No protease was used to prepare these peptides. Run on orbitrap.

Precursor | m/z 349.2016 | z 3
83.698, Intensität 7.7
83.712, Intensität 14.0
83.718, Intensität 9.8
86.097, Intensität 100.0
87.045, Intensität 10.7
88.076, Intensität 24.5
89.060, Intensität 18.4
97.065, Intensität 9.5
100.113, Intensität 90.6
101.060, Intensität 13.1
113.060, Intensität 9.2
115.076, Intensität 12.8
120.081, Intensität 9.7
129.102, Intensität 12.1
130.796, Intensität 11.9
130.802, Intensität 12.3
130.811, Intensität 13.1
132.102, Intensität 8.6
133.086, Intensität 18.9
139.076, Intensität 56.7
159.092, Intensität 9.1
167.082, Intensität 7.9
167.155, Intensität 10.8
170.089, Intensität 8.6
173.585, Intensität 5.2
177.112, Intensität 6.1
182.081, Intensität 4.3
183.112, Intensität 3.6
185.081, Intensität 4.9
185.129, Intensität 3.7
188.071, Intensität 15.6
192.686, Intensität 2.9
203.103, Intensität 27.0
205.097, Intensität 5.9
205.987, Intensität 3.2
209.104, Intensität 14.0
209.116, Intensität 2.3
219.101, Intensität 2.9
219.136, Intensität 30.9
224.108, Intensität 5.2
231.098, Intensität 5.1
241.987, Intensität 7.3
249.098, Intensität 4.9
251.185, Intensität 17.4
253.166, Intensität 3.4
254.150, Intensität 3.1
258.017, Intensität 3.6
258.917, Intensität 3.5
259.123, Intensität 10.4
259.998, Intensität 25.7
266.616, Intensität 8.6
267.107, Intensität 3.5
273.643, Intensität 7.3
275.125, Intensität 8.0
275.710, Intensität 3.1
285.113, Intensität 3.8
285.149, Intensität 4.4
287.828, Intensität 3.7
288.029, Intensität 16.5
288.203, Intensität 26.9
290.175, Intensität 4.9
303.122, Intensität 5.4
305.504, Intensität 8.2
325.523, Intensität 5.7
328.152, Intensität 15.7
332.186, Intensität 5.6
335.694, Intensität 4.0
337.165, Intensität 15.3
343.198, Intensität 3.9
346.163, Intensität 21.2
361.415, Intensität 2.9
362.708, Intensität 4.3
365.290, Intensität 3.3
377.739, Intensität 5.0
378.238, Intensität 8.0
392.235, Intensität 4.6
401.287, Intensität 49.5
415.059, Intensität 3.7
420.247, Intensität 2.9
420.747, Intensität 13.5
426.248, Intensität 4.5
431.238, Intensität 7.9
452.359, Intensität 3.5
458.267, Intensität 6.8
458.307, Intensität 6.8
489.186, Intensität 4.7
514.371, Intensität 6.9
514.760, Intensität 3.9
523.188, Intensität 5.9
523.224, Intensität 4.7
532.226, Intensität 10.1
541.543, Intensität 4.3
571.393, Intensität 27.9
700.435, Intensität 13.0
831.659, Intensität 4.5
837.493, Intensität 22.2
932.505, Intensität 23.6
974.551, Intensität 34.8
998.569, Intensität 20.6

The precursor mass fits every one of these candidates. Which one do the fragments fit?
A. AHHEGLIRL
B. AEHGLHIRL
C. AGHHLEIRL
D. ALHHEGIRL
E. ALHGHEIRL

Answer: A
b and y ions matched to peaks: 13 for A, 4 for B, 4 for C, 8 for D and 7 for E.

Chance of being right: 99%
Peak labels:
* 86.097 = immonium L/I
* 132.102 = y(1)
* 173.585 = b(3)^2
* 209.104 = b(2)
* 266.616 = b(5)^2
* 288.203 = y(2)
* 325.523 = y(8)^3
* 328.152 = b(3)-H2O
* 343.198 = parent-H2O^3
* 346.163 = b(3)
* 401.287 = y(3)
* 514.371 = y(4)
* 532.226 = b(5)
* 571.393 = y(5)
* 700.435 = y(6)
* 837.493 = y(7)
* 974.551 = y(8)